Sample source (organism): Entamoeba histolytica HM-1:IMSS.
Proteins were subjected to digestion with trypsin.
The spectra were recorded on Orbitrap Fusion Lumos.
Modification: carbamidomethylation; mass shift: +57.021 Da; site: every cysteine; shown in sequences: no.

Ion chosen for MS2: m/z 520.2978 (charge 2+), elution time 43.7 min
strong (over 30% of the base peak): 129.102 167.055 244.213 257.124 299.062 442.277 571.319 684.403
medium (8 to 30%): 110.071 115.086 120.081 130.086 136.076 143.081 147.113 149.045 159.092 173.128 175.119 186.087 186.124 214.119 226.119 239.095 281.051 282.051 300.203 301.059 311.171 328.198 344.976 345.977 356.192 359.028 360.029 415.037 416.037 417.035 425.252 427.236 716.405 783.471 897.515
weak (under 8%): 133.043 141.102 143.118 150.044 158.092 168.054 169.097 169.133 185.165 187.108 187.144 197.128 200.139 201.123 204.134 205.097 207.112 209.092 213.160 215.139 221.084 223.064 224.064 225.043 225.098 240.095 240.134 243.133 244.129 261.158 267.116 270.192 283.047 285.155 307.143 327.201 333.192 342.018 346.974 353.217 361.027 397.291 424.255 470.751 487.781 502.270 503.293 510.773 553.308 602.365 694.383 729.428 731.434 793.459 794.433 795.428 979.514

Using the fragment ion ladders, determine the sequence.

The precursor at m/z 520.2978, charge 2+, has a neutral mass of 1038.581 Da.

y fragments, read from the C-terminus, starting with one water and one proton (19.018):
y1 175.119: +156.101 = R
y(n) 442.277: +267.158 = residues not identified by this step
y(n) 571.319: +129.042 = E
y(n) 684.403: +113.084 = L/I
y(n) 783.471: +99.068 = V
y(n) 897.515: +114.044 = N
Spacing between the final y ion and MH+: 142.07 = possibly A + A

Beginning at a proton (1.007), read the b ions from the N-terminus:
b2 143.081: +142.074 = possibly A + A
b3 257.124: +114.043 = N
b4 356.192: +99.068 = V
b(n) 794.433: +438.241 = residues not identified by this step
Last b ion to MH+ minus water: 227.14 = maybe A + R, or K + V, or L/I + N, or Q + V; order not shown

Given the precursor mass, the b ion at 794.433 and the y ion at 442.277 break bonds that are 196.11 apart: maybe P + V; order not shown
Given the precursor mass, the b ion at 794.433 and the y ion at 175.119 break bonds that are 71.04 apart: A

Together the steps give [gap 142.074]NVLE[gap 196.11]AR, with each open stretch written as its mass. L = Leu or Ile.

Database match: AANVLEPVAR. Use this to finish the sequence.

- AA: calculated 142.074, observed 142.074
- PV: calculated 196.121, observed 196.11
Calculated mass 1038.582 Da; observed 1038.581 Da.

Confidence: near certain, 99%
Fragment matches: 115.086: a2 | 143.081: b2 | 158.092: y1-NH3 | 175.119: y1 | 240.095: b3-NH3 | 257.124: b3 | 285.155: ANV internal | 327.201: NVL internal | 328.198: y3-NH3 | 356.192: b4 | 425.252: y4-NH3 | 442.277: y4 | 553.308: y5-H2O | 571.319: y5 | 684.403: y6 | 783.471: y7 | 794.433: b8 | 897.515: y8